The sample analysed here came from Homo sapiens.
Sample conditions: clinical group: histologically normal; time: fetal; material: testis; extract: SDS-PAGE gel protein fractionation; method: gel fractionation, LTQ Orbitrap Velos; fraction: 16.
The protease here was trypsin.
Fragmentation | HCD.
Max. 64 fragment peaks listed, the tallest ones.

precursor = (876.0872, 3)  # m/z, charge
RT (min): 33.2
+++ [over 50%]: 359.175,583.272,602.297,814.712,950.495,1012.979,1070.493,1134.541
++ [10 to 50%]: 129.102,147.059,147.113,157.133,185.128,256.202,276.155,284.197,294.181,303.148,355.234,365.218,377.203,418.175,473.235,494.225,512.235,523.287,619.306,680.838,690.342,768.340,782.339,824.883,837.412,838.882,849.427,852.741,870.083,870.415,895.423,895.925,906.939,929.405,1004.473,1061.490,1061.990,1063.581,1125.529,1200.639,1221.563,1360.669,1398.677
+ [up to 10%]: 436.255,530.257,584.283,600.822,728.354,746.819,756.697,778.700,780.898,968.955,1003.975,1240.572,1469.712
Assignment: [+43.0058]-AIMKDPDDHTVC[+57.0215]HLLFANQTEK, probability 0.98
Modifications: carbamylation on the N-terminus and carbamidomethylation on C12 | Elemental formula: C112H176N32O37S2 | Monoisotopic mass: 2625.2316 Da | Organism: Homo sapiens | Precursor neutral mass: 2625.240 Da
Peak assignments: 129.102: y1-H2O | 147.113: y1 | 276.155: y2 | 359.175: b3 | 377.203: y3 | 523.287: y9-H2O^2+ | 584.283: b5-H2O | 600.822: y10^2+ | 602.297: b5 | 619.306: y5 | 680.838: y11^2+ | 690.342: y6 | 756.697: y19^3+ | 780.898: y13^2+ | 782.339: b13^2+ | 837.412: y7 | 838.882: b14^2+ | 849.427: y14^2+ | 870.083: parent-H2O^3+ | 870.415: parent-NH3^3+ | 895.423: b15^2+ | 895.925: b15^2+ 13C | 906.939: y15^2+ | 929.405: b8 | 950.495: y8 | 968.955: b16^2+ | 1003.975: y17-H2O^2+ | 1004.473: b17^2+ | 1012.979: y17^2+ | 1061.490: b18^2+ | 1061.990: b18^2+ 13C | 1063.581: y9 | 1070.493: y18^2+ | 1125.529: b19^2+ | 1134.541: y19^2+ | 1200.639: y10 | 1240.572: b21^2+ | 1360.669: y11